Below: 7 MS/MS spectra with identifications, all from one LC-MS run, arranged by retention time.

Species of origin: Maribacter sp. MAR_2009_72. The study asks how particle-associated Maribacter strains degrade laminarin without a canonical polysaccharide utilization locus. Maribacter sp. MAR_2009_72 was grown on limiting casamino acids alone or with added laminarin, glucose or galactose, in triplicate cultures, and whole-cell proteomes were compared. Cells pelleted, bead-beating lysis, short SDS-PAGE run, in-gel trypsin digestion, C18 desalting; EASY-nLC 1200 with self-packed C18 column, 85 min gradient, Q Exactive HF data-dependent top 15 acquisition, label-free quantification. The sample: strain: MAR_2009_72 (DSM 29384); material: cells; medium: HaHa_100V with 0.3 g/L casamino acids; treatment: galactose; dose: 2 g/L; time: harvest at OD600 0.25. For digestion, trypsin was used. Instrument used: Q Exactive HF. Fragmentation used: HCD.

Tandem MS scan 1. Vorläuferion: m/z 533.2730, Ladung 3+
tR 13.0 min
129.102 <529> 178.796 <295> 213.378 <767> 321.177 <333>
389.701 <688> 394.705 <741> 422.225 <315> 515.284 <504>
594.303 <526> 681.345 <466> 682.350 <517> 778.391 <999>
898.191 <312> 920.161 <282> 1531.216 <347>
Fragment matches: y8 = 778.391; y8++ = 389.701; y1-H2O = 129.102; y6 = 594.303; y7 isotope = 682.350; y7 = 681.345; y3 = 321.177; y4 = 422.225
Best candidate: GHKDIPGNPSTATSSK isolated at M+1
Probability: 0.90

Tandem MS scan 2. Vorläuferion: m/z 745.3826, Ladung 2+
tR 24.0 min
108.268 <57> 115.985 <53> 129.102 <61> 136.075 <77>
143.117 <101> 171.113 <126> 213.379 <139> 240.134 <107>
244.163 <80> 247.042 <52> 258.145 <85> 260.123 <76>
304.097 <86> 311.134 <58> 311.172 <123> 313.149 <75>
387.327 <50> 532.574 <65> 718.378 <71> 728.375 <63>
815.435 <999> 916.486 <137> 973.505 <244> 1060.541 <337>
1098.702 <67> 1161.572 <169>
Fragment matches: y8 = 815.435; y11 = 1060.541; y10 = 973.505; y12 = 1161.572; y9 = 916.486; b2 = 171.113; b4-H2O = 311.172; b3-H2O = 240.134; a2 = 143.117; b3 = 258.145; internal-SAT = 260.123; internal-GTPG = 313.149; y7 = 718.378
Best candidate: AVSATSGTPGSTANIR
Probability: 0.99

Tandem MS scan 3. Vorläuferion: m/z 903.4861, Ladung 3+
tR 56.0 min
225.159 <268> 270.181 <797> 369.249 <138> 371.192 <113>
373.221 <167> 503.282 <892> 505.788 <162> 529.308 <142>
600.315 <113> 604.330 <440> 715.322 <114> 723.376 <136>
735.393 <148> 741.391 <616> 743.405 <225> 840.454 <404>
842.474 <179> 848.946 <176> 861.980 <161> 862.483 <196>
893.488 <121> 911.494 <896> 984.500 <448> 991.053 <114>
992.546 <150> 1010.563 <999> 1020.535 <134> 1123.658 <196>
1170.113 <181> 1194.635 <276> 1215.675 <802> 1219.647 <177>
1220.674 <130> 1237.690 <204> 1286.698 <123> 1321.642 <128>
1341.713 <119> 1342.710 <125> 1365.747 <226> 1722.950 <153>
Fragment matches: y10 = 1010.563; y9 = 911.494; y5 = 503.282; b3 = 270.181; y7 = 741.391; b9 = 984.500; y6 = 604.330; y8 = 840.454; b11 = 1194.635; y14 = 1365.747; y12 = 1237.690; y17++ isotope = 862.483; b16++ = 848.946; y10++ = 505.788; y17++ = 861.980; y17 = 1722.950; y10-H2O = 992.546; b4 = 369.249; y7-H2O = 723.376; b12 isotope = 1342.710; y9-H2O = 893.488; b12 = 1341.713; internal-PLFGAN = 600.315
Best candidate: GLVVDDQKEPLFGANIVAVHTPTGTK isolated at M+2
Probability: 0.99

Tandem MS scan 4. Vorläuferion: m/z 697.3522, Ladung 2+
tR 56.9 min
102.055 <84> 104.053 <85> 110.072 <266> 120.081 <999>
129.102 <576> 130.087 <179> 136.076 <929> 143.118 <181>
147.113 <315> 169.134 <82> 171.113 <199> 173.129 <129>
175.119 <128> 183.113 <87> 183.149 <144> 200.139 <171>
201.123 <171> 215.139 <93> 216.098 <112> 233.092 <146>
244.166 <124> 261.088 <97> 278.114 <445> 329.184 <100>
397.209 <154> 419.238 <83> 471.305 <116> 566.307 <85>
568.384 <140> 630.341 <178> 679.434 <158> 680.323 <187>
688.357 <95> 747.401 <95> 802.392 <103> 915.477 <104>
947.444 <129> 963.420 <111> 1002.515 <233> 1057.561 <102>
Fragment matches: imm. Y = 136.076; y1-H2O = 129.102; b2 = 278.114; y1 = 147.113; y8 = 1002.515; y1-NH3 = 130.087; y3 = 397.209; y7 = 915.477; y6 = 802.392; b2-NH3 = 261.088; imm. E = 102.055
Best candidate: YNISIEYISYK isolated at M+1
Probability: 0.90

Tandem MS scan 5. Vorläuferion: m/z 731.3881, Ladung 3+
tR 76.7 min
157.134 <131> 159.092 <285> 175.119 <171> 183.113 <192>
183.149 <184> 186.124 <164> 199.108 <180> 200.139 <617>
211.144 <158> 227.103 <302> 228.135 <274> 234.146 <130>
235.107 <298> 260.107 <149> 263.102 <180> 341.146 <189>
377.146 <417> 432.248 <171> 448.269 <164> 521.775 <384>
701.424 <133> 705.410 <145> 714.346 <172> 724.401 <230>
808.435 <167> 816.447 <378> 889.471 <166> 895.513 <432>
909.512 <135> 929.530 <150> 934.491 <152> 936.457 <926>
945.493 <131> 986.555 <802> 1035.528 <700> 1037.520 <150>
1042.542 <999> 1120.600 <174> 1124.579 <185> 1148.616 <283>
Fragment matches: y9 = 1042.542; b7 = 936.457; b8 = 1035.528; y9++ = 521.775; y7 = 816.447; b9 = 1148.616; internal-PEN = 341.146; y8 = 945.493
Best candidate: LRQFFEDVIPENIDDLVK isolated at M+2
Probability: 0.90

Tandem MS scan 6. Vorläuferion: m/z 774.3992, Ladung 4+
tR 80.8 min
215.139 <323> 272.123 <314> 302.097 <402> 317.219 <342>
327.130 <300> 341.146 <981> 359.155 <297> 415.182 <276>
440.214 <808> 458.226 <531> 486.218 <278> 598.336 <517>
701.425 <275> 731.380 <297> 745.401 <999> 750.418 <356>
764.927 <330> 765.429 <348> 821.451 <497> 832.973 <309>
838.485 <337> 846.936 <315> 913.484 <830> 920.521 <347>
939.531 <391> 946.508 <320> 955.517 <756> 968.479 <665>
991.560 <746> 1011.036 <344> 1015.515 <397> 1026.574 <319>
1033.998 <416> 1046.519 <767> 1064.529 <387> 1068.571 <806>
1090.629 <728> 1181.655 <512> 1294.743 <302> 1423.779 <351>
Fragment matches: b6 = 745.401; b8 = 913.484; y9-H2O = 1046.519; y16++ = 968.479; b5 = 598.336; y17++ = 1033.998; y9 = 1064.529; b9 = 1026.574; y14++ = 846.936; y7 = 731.380
Best candidate: RNDVLFPALMNEIFRPDWFGGTQNVR isolated at M+2
Probability: 0.90

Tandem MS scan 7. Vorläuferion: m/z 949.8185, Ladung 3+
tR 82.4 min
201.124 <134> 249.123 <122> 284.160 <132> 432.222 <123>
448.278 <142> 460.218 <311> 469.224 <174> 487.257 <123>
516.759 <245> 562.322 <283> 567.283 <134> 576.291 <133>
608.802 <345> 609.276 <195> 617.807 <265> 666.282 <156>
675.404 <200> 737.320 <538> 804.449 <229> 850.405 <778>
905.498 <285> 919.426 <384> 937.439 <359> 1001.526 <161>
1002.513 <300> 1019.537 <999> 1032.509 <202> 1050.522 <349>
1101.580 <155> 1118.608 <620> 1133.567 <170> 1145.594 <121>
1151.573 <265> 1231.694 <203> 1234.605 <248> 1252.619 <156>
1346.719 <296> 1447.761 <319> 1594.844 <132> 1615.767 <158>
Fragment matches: y9 = 1019.537; b9 = 850.405; y10 = 1118.608; b8 = 737.320; b10-H2O = 919.426; b10 = 937.439; b11 = 1050.522; y13 = 1447.761; b10-H2O++ = 460.218; y9-NH3 = 1002.513; y12 = 1346.719; y8 = 905.498; y5 = 562.322; b12 = 1151.573; b13-H2O++ = 617.807; b13-H2O = 1234.605; b11-H2O++ = 516.759; y7 = 804.449; y11 = 1231.694; b11-H2O = 1032.509; y6 = 675.404; b10++ = 469.224; b12-H2O = 1133.567; y9-H2O = 1001.526; b16 = 1615.767; b7 = 666.282; b13 = 1252.619; y10-NH3 = 1101.580; y4 = 448.278; internal-IS = 201.124; b12-H2O++ = 567.283; b12++ = 576.291; y14 = 1594.844; internal-TF = 249.123
Best candidate: HGGEDLGAISLTTFTDLVNTEINSTLK isolated at M+1
Probability: 0.99